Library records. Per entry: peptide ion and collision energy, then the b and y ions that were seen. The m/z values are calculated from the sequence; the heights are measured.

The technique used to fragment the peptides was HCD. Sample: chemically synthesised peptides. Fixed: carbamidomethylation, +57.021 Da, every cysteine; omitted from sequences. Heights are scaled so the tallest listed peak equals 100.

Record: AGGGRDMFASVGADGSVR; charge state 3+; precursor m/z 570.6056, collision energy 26
129.066;2[b2] 175.119;3[y1] 302.656;1[y6^2+] 331.167;1[y7^2+] 380.701;5[y8^2+] 396.677;4[b8^2+] 418.241;14[y4] 424.217;1[y9^2+] 432.195;4[b9^2+] 475.711;7[b10^2+]
533.268;20[y5] 533.270;20[y11^2+] 553.756;1[b12^2+] 604.305;17[y6] 645.277;4[b7] 661.326;100[y7] 734.354;4[y14^2+] 760.395;10[y8] 791.376;1[y16^2+] 792.346;9[b8]
847.427;11[y9] 863.383;14[b9] 918.464;2[y10] 950.415;16[b10] 1049.483;3[b11]

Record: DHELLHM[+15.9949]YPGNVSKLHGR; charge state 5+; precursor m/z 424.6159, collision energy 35
127.050;4[b2^2+] 175.119;19[y1] 185.103;9[y3^2+] 232.140;31[y2] 241.645;7[y4^2+] 253.093;38[b2] 266.164;3[y7^3+] 298.138;1[b7^3+] 305.693;14[y5^2+] 349.209;70[y6^2+]
355.537;3[y10^3+] 369.199;71[y3] 373.185;65[b6^2+] 382.136;22[b3] 398.743;24[y7^2+] 446.703;100[b7^2+] 455.764;10[y8^2+] 482.283;65[y4] 484.275;10[y9^2+] 495.220;16[b4]
528.234;36[b8^2+] 532.802;3[y10^2+] 605.271;6[b10^2+] 608.304;16[b5] 610.378;10[y5] 697.410;21[y6] 745.363;7[b6] 796.479;1[y7] 892.398;3[b7] 1055.462;2[b8]

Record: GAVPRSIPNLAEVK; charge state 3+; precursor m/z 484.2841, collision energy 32
129.066;8[b2] 147.113;22[y1] 228.134;12[b3] 246.181;36[y2] 325.187;6[b4] 375.224;7[y3] 385.724;24[y7^2+] 389.732;14[b8^2+] 446.261;24[y4] 481.288;1[b5]
559.345;14[y5] 568.320;15[b6] 612.359;100[y11^2+] 661.893;18[y12^2+] 673.388;19[y6] 681.404;36[b7] 770.441;30[y7] 778.457;6[b8] 892.500;13[b9] 970.557;2[y9]

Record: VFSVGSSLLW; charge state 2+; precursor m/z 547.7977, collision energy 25
205.097;100[y1] 247.144;15[b2] 318.181;31[y2] 777.414;18[b8] 890.498;15[b9]

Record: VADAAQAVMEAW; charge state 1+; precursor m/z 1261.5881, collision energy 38
171.113;52[b2] 205.097;22[y1] 276.134;12[y2] 286.140;100[b3] 357.177;75[b4] 428.214;61[b5] 556.273;45[b6] 627.310;43[b7]

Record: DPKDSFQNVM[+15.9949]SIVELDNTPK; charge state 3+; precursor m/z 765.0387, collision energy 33
147.113;7[y1] 213.087;3[b2] 244.166;58[y2] 341.182;14[b3] 345.213;13[y3] 409.688;16[b7^2+] 456.209;11[b4] 459.256;20[y4] 466.709;25[b8^2+] 516.243;16[b9^2+]
543.241;5[b5] 574.283;25[y5] 589.761;5[b10^2+] 633.277;5[b11^2+] 687.367;42[y6] 690.309;21[b6] 816.410;66[y7] 818.368;42[b7] 915.478;100[y8] 932.411;40[b8]
1028.562;20[y9] 1031.479;20[b9] 1115.594;33[y10] 1262.630;19[y11]

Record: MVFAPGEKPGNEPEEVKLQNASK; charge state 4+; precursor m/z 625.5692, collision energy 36
147.113;21[y1] 231.116;100[b2] 234.145;25[y2] 305.182;12[y3] 378.185;38[b3] 394.735;15[y7^2+] 414.894;2[y11^3+] 419.225;21[y4] 444.269;10[y8^2+] 449.222;6[b4]
508.790;6[y9^2+] 547.281;26[y15^3+] 547.283;26[y5] 573.312;3[y10^2+] 589.979;2[y16^3+] 621.838;38[y11^2+] 652.001;8[y18^3+] 660.367;57[y6] 684.352;56[y19^3+] 686.359;2[y12^2+]
708.031;8[y20^3+] 743.381;2[y13^2+] 757.053;1[y21^3+] 771.892;8[y14^2+] 788.462;39[y7] 820.418;64[y15^2+] 856.403;1[b16^2+] 860.433;1[b8] 884.465;11[y16^2+] 887.531;19[y8]
948.987;1[y17^2+] 977.497;12[y18^2+] 1016.573;12[y9] 1026.024;19[y19^2+] 1061.542;1[y20^2+] 1145.616;8[y10] 1242.669;32[y11] 1371.711;3[y12] 1542.776;2[y14] 1639.829;8[y15]

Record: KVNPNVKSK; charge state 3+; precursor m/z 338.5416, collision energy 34
147.113;65[y1] 228.171;33[b2] 234.145;100[y2] 336.706;48[y6^2+] 342.214;61[b3] 362.240;75[y3] 439.266;21[b4] 461.308;82[y4] 553.309;10[b5] 575.351;35[y5]
672.404;77[y6]

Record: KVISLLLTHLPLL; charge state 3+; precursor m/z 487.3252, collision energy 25
132.102;44[y1] 228.171;1[b2] 245.186;4[y2] 327.731;1[b6^2+] 341.255;1[b3] 342.239;3[y3] 384.273;1[b7^2+] 403.760;2[y7^2+] 428.287;1[b4] 455.323;1[y4]
460.302;1[y8^2+] 503.326;10[b9^2+] 541.371;12[b5] 559.868;54[b10^2+] 560.360;31[y10^2+] 592.382;1[y5] 608.395;33[b11^2+] 616.902;1[y11^2+] 654.455;7[b6] 664.937;100[b12^2+]
693.429;4[y6] 767.539;1[b7] 806.513;5[y7] 868.587;1[b8] 919.598;1[y8] 1005.646;1[b9] 1118.730;2[b10] 1119.714;1[y10]